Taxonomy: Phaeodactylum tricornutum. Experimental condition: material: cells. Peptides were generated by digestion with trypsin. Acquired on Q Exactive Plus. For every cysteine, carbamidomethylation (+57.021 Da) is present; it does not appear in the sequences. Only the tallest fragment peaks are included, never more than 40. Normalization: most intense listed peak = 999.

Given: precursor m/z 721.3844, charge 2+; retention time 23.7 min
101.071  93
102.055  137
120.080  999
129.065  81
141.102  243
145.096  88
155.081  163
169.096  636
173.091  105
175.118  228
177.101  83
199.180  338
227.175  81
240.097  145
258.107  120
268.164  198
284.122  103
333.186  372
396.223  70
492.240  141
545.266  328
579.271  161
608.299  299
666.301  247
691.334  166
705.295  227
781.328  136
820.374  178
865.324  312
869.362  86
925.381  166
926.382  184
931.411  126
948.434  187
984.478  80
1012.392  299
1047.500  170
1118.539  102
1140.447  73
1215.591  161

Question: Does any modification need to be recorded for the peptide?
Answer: No modification to report.

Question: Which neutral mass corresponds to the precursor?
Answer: Neutral mass = 2 × (m/z − 1.00728) = 1440.754 Da.

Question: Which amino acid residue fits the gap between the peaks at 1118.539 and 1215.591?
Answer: Between the peaks lies a gap of 97.052, matching proline (P), for which the residue mass is 97.053.

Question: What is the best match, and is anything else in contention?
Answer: IIPAVQESQNNTK
Estimated probability: 99%
Close rivals: none close

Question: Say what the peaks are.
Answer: 691.334 [y6]; 820.374 [y7]; 948.434 [y8]; 1047.500 [y9]; 1118.539 [y10]; 1215.591 [y11]; 608.299 [y11^2]; 227.175 [b2]; 931.411 [y8-NH3]; 199.180 [a2]; 268.164 [int. PAV]; 396.223 [int. PAVQ]; 101.071 [imm. Q]; 102.055 [imm. E]

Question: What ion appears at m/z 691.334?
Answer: The annotation at m/z 691.334 is y6, which stands for the last 6 residues (SQNNTK), charge 1+.

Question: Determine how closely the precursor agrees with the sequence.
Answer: Compared with the calculated m/z (721.3859), the error amounts to -2.1 ppm.